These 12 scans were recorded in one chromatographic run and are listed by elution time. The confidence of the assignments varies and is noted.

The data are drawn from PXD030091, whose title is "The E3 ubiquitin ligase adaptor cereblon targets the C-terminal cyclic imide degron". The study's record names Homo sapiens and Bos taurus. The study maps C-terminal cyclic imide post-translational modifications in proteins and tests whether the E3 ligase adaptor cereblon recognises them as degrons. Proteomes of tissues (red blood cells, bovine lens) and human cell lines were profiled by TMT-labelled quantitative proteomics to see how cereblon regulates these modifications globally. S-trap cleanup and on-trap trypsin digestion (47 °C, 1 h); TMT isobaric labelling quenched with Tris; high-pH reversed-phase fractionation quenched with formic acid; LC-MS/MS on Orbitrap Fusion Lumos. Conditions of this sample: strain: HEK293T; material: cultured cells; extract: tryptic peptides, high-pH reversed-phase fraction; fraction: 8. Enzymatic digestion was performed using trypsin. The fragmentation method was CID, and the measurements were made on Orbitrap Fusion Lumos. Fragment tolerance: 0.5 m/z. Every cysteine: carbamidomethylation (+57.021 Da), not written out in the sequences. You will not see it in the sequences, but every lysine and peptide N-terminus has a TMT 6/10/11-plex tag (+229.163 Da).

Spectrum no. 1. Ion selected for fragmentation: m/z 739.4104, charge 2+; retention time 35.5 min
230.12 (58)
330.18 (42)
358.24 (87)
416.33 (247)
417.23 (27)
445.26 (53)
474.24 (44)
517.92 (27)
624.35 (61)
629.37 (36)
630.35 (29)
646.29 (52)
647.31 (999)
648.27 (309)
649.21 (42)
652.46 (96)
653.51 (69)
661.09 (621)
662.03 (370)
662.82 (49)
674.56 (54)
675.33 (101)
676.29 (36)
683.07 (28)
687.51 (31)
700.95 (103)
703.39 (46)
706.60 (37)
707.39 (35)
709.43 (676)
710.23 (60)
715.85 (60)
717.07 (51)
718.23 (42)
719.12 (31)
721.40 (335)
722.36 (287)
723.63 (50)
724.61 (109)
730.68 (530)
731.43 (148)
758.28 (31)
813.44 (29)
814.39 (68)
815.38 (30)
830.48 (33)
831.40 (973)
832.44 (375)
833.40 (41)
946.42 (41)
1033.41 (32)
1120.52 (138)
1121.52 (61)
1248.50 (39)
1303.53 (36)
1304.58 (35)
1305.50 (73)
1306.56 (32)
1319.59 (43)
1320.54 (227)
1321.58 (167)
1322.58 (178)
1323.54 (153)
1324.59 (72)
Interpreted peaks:
m/z 474.24: y4+
m/z 831.40: y5+ +K
m/z 416.33: y5++
m/z 946.42: y6+ +D
m/z 1033.41: y7+ +S
m/z 1120.52: y8+ +S
m/z 358.24: b1+ +Q
m/z 445.26: b2+ +S
m/z 647.31: b4+ +SD
m/z 1303.53: b8+
m/z 652.46: b8++
m/z 813.44: y5-H2O+
m/z 814.39: y5-NH3+
m/z 629.37: b4-H2O+
m/z 330.18: a1+
m/z 730.68: parent-H2O++
m/z 648.27: b4+ isotope
m/z 815.38: y5-NH3+ isotope
m/z 832.44: y5+ isotope
m/z 1121.52: y8+ isotope
m/z 1304.58: b8+ isotope
Top hit: QSSDKQNGR (0.99)
Theoretical neutral mass: 1476.8050 Da
Error: +0.8 ppm
Cleavages seen: 6 of 8
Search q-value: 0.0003

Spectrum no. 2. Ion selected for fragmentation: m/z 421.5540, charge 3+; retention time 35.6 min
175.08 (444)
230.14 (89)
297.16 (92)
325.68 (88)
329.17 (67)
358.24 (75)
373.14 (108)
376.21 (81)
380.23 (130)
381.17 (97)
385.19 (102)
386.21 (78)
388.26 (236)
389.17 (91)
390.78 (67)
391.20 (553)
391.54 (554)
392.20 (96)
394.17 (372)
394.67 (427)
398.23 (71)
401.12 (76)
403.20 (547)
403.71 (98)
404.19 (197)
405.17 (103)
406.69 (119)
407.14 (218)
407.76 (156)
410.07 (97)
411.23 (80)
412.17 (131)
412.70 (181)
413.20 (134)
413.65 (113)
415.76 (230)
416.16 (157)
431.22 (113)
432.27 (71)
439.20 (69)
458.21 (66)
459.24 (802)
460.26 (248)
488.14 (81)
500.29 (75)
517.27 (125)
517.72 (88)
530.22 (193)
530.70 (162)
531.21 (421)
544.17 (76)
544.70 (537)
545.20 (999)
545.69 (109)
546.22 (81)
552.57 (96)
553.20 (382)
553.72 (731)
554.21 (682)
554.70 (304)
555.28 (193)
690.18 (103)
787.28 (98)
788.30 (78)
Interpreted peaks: -
Top hit: unassigned

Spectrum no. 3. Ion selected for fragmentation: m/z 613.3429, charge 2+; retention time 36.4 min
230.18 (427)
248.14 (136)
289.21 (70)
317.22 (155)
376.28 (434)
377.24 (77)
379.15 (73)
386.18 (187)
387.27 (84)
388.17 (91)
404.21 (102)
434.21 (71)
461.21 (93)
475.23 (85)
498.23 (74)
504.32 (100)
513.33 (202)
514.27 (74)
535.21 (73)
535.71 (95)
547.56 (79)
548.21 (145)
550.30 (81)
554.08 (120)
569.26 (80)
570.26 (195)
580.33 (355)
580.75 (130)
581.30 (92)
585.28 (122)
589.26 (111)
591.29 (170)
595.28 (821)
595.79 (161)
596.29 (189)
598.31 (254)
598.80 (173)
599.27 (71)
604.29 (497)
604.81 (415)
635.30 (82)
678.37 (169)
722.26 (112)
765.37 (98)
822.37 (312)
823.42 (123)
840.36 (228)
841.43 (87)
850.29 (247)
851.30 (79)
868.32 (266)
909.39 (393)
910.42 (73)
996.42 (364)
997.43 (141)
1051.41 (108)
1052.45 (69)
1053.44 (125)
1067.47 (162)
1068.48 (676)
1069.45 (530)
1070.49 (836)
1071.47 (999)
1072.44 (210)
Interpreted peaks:
m/z 376.28: y1+ +K
m/z 504.32: y2+ +Q
m/z 591.29: y3+ +S
m/z 678.37: y4+ +S
m/z 765.37: y5+ +S
m/z 822.37: y6+ +G
m/z 909.39: y7+ +S
m/z 317.22: b1+ +S
m/z 404.21: b2+ +S
m/z 461.21: b3+ +G
m/z 548.21: b4+ +S
m/z 635.30: b5+ +S
m/z 722.26: b6+ +S
m/z 850.29: b7+ +Q
m/z 386.18: b2-H2O+
m/z 289.21: a1+
m/z 604.29: parent-H2O++
m/z 377.24: y1+ isotope
m/z 823.42: y6+ isotope
m/z 851.30: b7+ isotope
m/z 910.42: y7+ isotope
Top hit: SSGSSSQK (0.99)
Theoretical neutral mass: 1224.6716 Da
Error: -0.3 ppm
Cleavages seen: 7 of 7
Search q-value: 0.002

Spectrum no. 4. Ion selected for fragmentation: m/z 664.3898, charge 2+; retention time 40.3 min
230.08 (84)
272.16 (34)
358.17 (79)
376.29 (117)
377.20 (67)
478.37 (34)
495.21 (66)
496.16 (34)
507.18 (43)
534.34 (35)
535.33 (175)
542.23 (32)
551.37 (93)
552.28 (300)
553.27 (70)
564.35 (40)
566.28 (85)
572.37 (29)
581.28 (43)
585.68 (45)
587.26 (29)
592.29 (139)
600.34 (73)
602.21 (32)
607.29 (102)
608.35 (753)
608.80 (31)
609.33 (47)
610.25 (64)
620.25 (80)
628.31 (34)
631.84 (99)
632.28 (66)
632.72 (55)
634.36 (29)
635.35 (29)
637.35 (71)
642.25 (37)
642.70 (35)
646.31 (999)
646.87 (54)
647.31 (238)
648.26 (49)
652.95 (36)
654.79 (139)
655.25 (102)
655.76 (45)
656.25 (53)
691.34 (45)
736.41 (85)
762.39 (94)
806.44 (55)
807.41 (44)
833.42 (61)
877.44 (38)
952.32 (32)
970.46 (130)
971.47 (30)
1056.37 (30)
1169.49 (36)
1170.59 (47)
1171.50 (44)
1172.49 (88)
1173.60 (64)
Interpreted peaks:
m/z 376.29: y1+ +K
m/z 592.29: y3+ +SE
m/z 691.34: y4+ +V
m/z 762.39: y5+ +A
m/z 833.42: y6+ +A
m/z 970.46: y7+ +H
m/z 495.21: b2+ +QH
m/z 566.28: b3+ +A
m/z 637.35: b4+ +A
m/z 736.41: b5+ +V
m/z 620.25: b4-NH3+
m/z 806.44: b6-NH3+
m/z 655.25: parent-H2O++
m/z 971.47: y7+ isotope
Top hit: QHAAVSEK (0.99)
Theoretical neutral mass: 1326.7661 Da
Error: -0.8 ppm
Cleavages seen: 6 of 7
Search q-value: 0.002

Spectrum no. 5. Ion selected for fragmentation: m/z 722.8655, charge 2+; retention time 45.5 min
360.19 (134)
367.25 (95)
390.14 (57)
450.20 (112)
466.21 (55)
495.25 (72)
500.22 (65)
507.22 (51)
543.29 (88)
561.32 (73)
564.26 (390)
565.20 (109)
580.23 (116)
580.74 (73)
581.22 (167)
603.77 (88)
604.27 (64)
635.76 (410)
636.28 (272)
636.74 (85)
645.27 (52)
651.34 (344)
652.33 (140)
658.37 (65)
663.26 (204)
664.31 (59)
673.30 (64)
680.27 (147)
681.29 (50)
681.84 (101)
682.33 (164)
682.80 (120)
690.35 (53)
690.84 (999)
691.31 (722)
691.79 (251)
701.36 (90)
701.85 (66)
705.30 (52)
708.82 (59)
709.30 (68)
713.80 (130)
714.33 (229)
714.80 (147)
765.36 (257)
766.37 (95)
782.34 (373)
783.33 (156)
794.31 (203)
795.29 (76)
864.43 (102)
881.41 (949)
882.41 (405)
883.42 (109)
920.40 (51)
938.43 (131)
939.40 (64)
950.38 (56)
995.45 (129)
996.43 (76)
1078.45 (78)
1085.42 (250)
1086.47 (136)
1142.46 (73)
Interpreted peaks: -
Top hit: unknown

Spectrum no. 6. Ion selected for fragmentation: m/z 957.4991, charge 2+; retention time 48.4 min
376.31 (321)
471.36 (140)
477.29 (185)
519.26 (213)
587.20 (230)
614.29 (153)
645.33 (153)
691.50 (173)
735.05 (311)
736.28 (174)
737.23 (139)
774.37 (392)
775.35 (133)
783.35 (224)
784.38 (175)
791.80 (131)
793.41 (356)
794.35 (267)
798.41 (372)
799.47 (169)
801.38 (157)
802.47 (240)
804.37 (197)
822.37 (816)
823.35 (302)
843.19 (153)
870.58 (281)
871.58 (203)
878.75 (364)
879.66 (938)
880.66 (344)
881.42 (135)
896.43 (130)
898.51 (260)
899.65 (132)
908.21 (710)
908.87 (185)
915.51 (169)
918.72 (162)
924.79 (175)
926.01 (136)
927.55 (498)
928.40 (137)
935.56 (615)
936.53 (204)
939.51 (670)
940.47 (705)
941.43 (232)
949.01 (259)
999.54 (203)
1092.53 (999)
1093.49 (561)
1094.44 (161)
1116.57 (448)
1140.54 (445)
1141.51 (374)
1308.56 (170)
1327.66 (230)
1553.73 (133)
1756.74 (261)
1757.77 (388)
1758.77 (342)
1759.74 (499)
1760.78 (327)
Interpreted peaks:
m/z 376.31: y1+ +K
m/z 793.41: y5+
m/z 1092.53: y8+ +PTT
m/z 1308.56: y10+ +SE
m/z 822.37: b6+
m/z 471.36: y2-H2O+
m/z 804.37: b6-H2O+
m/z 477.29: a3+
m/z 823.35: b6+ isotope
m/z 1093.49: y8+ isotope
Top hit: STSTSEPTTGCSLK (0.90)
Theoretical neutral mass: 1912.9818 Da
Error: +1.0 ppm
Cleavages seen: 4 of 13
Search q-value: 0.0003

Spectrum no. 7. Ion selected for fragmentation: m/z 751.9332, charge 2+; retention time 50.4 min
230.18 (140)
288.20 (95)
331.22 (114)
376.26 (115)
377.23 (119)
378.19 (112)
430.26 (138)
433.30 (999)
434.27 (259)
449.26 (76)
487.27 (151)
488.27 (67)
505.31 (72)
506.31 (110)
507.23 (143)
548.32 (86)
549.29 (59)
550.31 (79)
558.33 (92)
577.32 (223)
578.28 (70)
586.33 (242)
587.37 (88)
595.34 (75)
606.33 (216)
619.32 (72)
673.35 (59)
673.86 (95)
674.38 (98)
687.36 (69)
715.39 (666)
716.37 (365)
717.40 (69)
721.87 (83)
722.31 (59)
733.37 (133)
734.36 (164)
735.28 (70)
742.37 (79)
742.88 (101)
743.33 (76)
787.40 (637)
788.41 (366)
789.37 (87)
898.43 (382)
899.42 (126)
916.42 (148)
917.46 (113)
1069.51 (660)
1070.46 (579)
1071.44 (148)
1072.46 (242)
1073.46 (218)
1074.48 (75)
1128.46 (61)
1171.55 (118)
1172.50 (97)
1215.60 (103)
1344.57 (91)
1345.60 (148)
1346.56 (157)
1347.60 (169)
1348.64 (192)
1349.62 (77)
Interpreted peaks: -
Top hit: no peptide assigned

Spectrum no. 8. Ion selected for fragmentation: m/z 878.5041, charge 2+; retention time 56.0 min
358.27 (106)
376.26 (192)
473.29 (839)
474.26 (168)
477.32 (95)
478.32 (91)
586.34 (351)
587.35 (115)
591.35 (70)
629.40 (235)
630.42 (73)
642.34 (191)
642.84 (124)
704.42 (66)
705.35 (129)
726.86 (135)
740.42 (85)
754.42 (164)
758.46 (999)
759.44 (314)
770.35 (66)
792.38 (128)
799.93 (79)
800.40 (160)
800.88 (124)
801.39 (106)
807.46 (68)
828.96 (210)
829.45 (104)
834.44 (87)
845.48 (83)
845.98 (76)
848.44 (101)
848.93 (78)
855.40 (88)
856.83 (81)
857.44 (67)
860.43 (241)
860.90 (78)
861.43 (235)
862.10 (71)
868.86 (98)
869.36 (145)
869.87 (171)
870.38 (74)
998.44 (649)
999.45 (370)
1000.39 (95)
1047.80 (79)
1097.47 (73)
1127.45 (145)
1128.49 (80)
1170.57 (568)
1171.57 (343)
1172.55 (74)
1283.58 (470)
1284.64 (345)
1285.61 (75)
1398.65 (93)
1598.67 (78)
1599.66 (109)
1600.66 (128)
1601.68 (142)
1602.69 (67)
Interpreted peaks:
m/z 629.40: y3+ +KPR
m/z 758.46: y4+ +E
m/z 1170.57: y8+
m/z 1283.58: y9+ +L
m/z 642.34: y9++
m/z 1398.65: y10+ +D
m/z 358.27: b1+ +Q
m/z 473.29: b2+ +D
m/z 586.34: b3+ +L
m/z 770.35: b5+ +PS
m/z 998.44: b7+ +LD
m/z 1127.45: b8+ +E
m/z 740.42: y4-H2O+
m/z 855.40: y5-H2O+ or a6+
m/z 869.36: parent-H2O++
m/z 474.26: b2+ isotope
m/z 587.35: b3+ isotope
m/z 630.42: y3+ isotope
m/z 759.44: y4+ isotope
m/z 999.45: b7+ isotope
m/z 1128.49: b8+ isotope
m/z 1171.57: y8+ isotope
m/z 1284.64: y9+ isotope
Top hit: QDLPSLDEKPR (0.99)
Theoretical neutral mass: 1754.9932 Da
Error: +0.2 ppm
Cleavages seen: 6 of 10
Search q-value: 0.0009

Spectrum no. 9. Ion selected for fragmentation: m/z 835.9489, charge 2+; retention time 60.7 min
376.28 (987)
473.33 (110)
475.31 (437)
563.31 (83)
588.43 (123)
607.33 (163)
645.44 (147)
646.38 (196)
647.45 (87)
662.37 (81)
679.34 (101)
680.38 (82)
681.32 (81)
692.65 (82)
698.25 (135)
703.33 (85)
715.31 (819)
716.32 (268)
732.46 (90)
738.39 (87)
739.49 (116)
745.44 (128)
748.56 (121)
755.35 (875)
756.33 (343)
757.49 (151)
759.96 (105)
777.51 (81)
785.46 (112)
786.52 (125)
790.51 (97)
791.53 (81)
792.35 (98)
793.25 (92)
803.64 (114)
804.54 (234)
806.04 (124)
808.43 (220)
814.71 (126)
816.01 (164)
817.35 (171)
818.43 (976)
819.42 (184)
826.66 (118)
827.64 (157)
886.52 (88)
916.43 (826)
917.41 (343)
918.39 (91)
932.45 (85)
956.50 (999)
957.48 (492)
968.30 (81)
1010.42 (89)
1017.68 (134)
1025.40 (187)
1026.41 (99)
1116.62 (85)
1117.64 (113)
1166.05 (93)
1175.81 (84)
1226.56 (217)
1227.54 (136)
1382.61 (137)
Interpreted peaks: -
Top hit: no reliable match

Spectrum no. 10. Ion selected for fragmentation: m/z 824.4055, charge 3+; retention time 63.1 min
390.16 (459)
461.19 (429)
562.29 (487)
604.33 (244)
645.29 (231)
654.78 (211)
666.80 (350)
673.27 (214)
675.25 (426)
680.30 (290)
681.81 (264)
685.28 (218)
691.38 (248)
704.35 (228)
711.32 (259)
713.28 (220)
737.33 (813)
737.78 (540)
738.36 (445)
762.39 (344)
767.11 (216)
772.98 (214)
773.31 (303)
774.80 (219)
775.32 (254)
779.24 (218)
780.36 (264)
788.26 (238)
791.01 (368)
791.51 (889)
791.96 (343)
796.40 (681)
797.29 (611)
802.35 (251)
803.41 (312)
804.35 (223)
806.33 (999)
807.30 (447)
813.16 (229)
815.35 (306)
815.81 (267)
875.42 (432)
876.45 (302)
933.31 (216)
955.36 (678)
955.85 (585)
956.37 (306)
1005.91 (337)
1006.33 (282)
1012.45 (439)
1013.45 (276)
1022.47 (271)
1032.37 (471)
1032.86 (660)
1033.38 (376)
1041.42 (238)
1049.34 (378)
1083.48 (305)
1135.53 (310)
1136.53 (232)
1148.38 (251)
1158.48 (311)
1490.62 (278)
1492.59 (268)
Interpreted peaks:
m/z 390.16: y3+ +SQR
m/z 461.19: y4+ +A
m/z 562.29: y5+ +T
m/z 675.25: y6+ +L
m/z 933.31: y9+ +GSN
m/z 775.32: y14++
m/z 673.27: b5+
m/z 1022.47: b8+ +SYV
m/z 1135.53: b9+ +I
m/z 955.36: b16++
m/z 1005.91: b17++ +T
m/z 1041.42: b18++ +A
m/z 645.29: a5+
m/z 1136.53: b9+ isotope
Top hit: AGDTVSYVICQDGSNLTASQR (0.90)
Theoretical neutral mass: 2470.1961 Da
Error: -0.6 ppm
Cleavages seen: 9 of 20
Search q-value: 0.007

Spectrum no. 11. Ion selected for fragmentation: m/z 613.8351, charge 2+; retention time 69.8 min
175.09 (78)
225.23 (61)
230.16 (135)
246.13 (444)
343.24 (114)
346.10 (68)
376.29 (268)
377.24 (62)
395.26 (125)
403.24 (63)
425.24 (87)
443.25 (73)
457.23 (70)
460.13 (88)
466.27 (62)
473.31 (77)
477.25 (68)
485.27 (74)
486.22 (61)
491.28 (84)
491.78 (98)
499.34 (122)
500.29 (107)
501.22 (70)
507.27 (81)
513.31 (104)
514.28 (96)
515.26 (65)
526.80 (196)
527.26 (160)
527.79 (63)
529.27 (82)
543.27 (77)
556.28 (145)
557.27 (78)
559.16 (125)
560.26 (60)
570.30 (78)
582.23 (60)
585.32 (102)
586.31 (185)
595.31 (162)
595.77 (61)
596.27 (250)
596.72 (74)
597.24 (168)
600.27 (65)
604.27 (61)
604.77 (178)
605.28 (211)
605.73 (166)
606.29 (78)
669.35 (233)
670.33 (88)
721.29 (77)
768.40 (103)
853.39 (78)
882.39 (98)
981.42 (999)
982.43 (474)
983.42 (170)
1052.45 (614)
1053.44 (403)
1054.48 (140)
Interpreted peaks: -
Top hit: no reliable match

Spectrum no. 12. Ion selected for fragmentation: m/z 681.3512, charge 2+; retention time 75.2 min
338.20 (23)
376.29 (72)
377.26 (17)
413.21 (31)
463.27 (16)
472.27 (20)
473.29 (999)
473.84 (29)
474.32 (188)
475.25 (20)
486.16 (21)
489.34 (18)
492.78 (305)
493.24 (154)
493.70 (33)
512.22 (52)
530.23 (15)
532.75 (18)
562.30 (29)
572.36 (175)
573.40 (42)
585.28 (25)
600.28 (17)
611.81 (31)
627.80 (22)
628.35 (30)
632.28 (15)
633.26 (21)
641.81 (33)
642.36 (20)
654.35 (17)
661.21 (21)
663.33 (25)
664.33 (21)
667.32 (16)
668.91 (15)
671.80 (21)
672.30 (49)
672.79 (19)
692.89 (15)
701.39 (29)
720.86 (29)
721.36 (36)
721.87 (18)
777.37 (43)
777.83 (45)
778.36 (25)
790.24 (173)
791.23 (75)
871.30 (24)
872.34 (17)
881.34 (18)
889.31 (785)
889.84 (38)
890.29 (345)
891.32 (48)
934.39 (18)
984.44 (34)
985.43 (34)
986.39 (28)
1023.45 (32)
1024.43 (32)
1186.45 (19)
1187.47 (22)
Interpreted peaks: -
Top hit: not identified